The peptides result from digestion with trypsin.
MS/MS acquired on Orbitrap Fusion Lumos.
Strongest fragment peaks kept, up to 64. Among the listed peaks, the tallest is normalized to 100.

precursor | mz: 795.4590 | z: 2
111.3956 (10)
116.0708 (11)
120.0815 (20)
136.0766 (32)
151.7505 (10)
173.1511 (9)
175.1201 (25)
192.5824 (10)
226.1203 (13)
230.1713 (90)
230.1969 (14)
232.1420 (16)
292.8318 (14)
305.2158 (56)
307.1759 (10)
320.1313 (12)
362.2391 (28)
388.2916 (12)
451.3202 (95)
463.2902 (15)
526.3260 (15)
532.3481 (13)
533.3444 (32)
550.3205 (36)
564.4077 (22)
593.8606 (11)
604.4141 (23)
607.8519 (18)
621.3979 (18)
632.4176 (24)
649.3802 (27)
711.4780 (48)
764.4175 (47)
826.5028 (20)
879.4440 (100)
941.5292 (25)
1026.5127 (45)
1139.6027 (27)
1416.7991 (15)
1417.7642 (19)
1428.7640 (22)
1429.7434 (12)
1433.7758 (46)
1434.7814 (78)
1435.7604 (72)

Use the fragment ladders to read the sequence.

The 2+ precursor ion, m/z 795.4590, has neutral mass 1588.903 Da.

y-ion ladder, read starting at the C-terminus, from H2O plus a proton (19.018):
y1 451.3202: +432.3024 = K(+304.21)
y2 564.4077: +113.0875 = L/I
y3 711.4780: +147.0703 = F
y4 826.5028: +115.0248 = D
y5 941.5292: +115.0264 = D
Mass difference, last y ion to MH+: 648.38 = a gap, left open

Reading the b ions from the N-terminus, with a proton (1.007) as the start:
b1 362.2391: +361.2318 = G with the terminal +304.21
b2 463.2902: +101.0511 = T
b3 550.3205: +87.0303 = S
b4 649.3802: +99.0597 = V
b5 764.4175: +115.0373 = D
b6 879.4440: +115.0265 = D
b7 1026.5127: +147.0687 = F
b8 1139.6027: +113.0900 = L/I
Remainder from the last b ion to MH+ minus water: 432.30 = K(+304.21)

(tmtpro)-GTSVDDFLK(tmtpro) matches; calculated mass 1588.896 Da. Note that the steps do not separate L from I.

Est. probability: 0.99
Assigned peaks:
imm(F): 120.0815
intact tag: 305.2158
b1: 362.2391
y1: 451.3202
b2: 463.2902
b3: 550.3205
y2: 564.4077
a4: 621.3979
b4: 649.3802
y3: 711.4780
b5: 764.4175
y4: 826.5028
b6: 879.4440
y5: 941.5292
b7: 1026.5127
b8: 1139.6027